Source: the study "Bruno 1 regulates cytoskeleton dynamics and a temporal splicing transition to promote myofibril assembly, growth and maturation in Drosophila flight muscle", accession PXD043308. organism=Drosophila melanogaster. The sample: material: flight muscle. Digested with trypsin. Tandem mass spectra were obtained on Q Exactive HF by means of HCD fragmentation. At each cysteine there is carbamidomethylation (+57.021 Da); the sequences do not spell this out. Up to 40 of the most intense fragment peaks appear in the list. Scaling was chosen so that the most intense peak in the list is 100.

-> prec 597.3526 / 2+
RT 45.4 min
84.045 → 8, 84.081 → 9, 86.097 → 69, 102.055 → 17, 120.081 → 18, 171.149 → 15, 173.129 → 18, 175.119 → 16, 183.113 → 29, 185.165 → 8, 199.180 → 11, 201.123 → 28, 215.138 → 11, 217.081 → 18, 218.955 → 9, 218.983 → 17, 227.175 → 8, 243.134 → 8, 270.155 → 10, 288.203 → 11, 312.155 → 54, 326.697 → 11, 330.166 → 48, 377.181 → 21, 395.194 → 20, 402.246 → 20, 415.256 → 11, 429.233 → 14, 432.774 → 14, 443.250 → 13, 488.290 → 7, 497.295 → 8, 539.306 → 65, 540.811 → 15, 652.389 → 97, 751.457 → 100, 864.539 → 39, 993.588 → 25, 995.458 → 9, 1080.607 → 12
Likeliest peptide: LSEIVLHNLR
Certainty: 99%
Modifications: none
Calculated monoisotopic mass: 1192.6928 Da
Bonds covered: 9 of 9
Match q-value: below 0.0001
Protein match: Fat-body protein 1 (Fbp1, Q04691)
Residues: 614-623
Species: Drosophila melanogaster
Measured neutral mass: 1192.691 Da
Order not shown by the fragments: none
Labelled peaks: [(84.045, "imm(E-H2O)"), (86.097, "imm(L/I)"), (102.055, "imm(E)"), (173.129, "a2"), (175.119, "y1"), (183.113, "b2-H2O"), (201.123, "b2"), (215.138, "int. EI-CO"), (217.081, "int. SE"), (243.134, "int. EI"), (288.203, "y2"), (312.155, "b3-H2O"), (326.697, "y5(2+)"), (330.166, "b3"), (402.246, "y3"), (415.256, "a4"), (429.233, "int. SEIV"), (432.774, "y7(2+)"), (443.250, "b4"), (488.290, "y8-H2O(2+)"), (497.295, "y8(2+)"), (539.306, "y4"), (540.811, "y9(2+)"), (652.389, "y5"), (751.457, "y6"), (864.539, "y7"), (993.588, "y8"), (1080.607, "y9")]